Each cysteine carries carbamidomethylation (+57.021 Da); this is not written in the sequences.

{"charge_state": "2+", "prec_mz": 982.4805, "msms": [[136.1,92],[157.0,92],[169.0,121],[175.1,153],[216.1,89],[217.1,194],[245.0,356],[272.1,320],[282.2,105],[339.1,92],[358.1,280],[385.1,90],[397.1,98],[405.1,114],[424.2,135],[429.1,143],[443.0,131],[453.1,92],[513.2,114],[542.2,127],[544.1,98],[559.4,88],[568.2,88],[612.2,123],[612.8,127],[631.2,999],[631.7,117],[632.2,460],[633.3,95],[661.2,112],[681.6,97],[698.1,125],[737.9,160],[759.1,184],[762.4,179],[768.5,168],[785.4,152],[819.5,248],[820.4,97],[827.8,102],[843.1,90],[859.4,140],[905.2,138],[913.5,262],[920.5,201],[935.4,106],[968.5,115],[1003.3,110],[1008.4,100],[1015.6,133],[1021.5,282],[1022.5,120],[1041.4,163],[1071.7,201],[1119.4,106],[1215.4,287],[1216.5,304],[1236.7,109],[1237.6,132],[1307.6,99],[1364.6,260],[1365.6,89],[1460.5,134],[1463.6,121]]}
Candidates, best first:
  IMLFDEPTSALDPEMVR (secure)
PTMs: none; Calculated mass: 1962.9431 Da; Error: +1.7 ppm
Marked peaks: y1 = 175.1 | y3 = 405.1 | y5 = 631.2 | y7 = 859.4 | y11 = 1215.4 | b2 = 245.0 | b3 = 358.1 | y1-H2O = 157.0 | a2 = 217.1

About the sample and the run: The sample was prepared from Trichodesmium erythraeum IMS101. Enzymatic digestion was performed using trypsin. Mass spectrometer: Orbitrap Fusion. MS2 resolution: low (0.5 m/z tolerance).